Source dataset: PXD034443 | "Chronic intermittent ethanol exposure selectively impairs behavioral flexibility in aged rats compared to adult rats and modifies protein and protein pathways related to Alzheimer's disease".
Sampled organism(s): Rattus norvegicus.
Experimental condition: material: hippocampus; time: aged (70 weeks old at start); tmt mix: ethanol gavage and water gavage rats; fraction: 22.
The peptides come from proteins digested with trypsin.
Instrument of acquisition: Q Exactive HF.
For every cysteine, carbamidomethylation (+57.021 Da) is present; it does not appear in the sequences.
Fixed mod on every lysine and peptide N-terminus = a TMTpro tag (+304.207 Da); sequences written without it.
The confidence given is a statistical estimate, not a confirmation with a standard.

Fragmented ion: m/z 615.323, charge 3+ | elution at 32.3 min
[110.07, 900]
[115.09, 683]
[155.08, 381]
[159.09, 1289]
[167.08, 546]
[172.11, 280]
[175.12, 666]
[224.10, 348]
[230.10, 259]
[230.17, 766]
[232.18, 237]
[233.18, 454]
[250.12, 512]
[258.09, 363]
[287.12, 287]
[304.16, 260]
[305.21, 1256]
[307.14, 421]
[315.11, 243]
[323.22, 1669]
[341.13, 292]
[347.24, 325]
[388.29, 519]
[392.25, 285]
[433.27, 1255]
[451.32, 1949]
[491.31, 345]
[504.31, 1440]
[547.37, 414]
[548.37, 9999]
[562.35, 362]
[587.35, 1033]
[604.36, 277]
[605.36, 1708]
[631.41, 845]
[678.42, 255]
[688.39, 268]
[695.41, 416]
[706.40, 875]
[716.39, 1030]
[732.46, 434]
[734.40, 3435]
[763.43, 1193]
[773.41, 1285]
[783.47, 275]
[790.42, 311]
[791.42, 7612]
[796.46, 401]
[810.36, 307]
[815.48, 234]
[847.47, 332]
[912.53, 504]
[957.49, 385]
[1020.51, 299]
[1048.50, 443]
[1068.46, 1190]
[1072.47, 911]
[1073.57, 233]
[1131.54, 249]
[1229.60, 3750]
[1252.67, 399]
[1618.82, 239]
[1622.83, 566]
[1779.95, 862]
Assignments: [(451.32, "y1"), (548.37, "y2"), (695.41, "y3"), (796.46, "y4"), (433.27, "b1"), (504.31, "b2"), (605.36, "b3"), (734.40, "b4"), (791.42, "b5"), (1048.50, "b7"), (631.41, "y3-CH4SO"), (732.46, "y4-CH4SO"), (587.35, "b3-H2O"), (716.39, "b4-H2O"), (773.41, "b5-H2O"), (1131.54, "b8-H2O"), (706.40, "a4"), (763.43, "a5"), (1020.51, "a7"), (155.08, "GP internal"), (230.10, "PC-CO internal"), (258.09, "PC internal"), (315.11, "GPC internal"), (305.21, "cleaved tag")]
Candidates:
* QATEGPCTM(ox)PK | 99%
PTMs: oxidation on M9
Molecular formula: C65[13C]14H132N16[15N]4O25S2
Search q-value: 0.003
Protein: Enoyl-CoA delta isomerase 2 (Eci2, Q5XIC0)
Residues: 69-79
Protein's organism: Rattus norvegicus
Neutral mass: 1842.947 Da
Order taken from the database: P6-C7